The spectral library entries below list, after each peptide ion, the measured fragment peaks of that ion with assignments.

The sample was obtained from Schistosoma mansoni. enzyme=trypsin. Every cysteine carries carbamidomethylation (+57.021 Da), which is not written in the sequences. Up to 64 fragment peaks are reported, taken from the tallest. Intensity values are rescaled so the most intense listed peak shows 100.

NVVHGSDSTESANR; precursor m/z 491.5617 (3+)
102.055 23 E immonium
110.072 53 H immonium
112.087 6 R-NH3 immonium
116.070 4
125.071 6
129.102 28
130.050 5
131.081 4 internal SA-CO
141.102 7
147.112 8
149.023 16
153.066 5
159.077 4 internal SA
166.061 13
169.097 9
171.076 4
173.128 5
175.072 6
175.119 29 y1
186.123 44 a2
195.088 12 internal HG
201.123 4
203.102 5
209.140 7 internal VH-CO
214.118 17 b2
220.107 9
221.960 4
237.134 22 internal VH
238.999 5
239.971 5
253.165 6
255.107 9
259.165 7
272.135 15 y2-NH3
289.161 14 y2
313.187 5 b3
315.176 6
323.208 6
331.197 8
356.951 5
360.198 23 y3
397.145 17 internal HGSD
430.203 6 y4-NH3
447.230 100 y4
450.245 9 b4
466.165 7
496.215 7
558.262 18 y5-H2O
576.273 45 y5
648.272 4
653.398 15
677.319 8 y6
692.301 4 b7-NH3
709.326 13 b7
728.328 6
764.349 5 y7
778.347 10 b8-H2O
796.355 6 b8
861.373 6 y8-H2O
879.389 5
982.557 30
987.397 4
1023.428 11 y10
1160.488 6 y11
Match probability: 99%

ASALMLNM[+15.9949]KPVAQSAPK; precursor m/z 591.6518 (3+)
129.102 66 y1-H2O
131.081 15 a2
136.076 38
141.066 15 b2-H2O
145.097 29
147.113 31 y1
149.023 23
157.133 22
159.076 24 b2
167.081 18
169.133 16
173.092 33
173.128 9
175.119 43
185.128 15
187.144 16
197.128 11
201.123 17
210.025 18
212.103 48 b3-H2O
215.139 9
216.098 9
217.136 20
226.155 13 y2-H2O
230.113 12 b3
239.094 11
244.165 60 y2
245.131 14
259.165 18
262.085 11
272.164 14
276.137 10
285.010 18
294.181 11
299.062 13
313.187 12
315.203 13 y3
333.188 13
352.198 17
355.069 29
359.173 10 internal MLN
369.224 56
402.236 10 y4
422.240 9
423.267 13
448.216 12
482.309 47
485.778 11
536.282 11
554.294 10 internal PVAQSA
597.338 14
601.331 19 y6
618.367 9
797.452 100 y8
833.495 9
909.357 14
910.361 30
925.548 16 y9
1009.420 20
1073.508 23
1186.620 14 y11
1299.710 24 y12
1366.750 19 y13-CH4SO
1430.752 9 y13
Match probability: 98%

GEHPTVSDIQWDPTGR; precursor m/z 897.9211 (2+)
129.102 18
130.087 6
133.043 7
136.076 16
147.113 9
171.076 5
171.113 4 internal PT-CO
173.128 5 internal TV-CO
175.119 26 y1
183.149 4
185.165 4
186.088 5
199.053 4
199.071 5
199.107 6 internal PT
199.180 4
201.124 7 internal TV
215.139 5
217.082 4
226.118 5
234.144 5
235.119 15 internal HP
246.123 4
261.156 4
262.085 10
267.109 7 internal EH
274.119 8
288.108 8
290.081 9
303.213 5
306.120 30 b3-H2O
311.145 5
315.177 6 y3-H2O
317.176 8
324.129 31 b3
369.176 5
405.107 6
412.228 4 y4-H2O
413.212 6 y4-NH3
430.240 100 y4
488.143 6
500.237 5 internal PTVSD
505.307 7
531.313 5
705.508 4
731.342 4 y6
854.420 7
942.465 5
945.562 10
972.484 24 y8
1042.490 6
1066.533 8
1079.520 5
1087.513 4 y9
1174.545 25 y10
1215.672 6
1273.627 4
1274.619 7
1374.685 9
1375.661 10
1453.691 9 y13-H2O
1471.714 65 y13
1473.706 17
1795.954 10
Match probability: 99%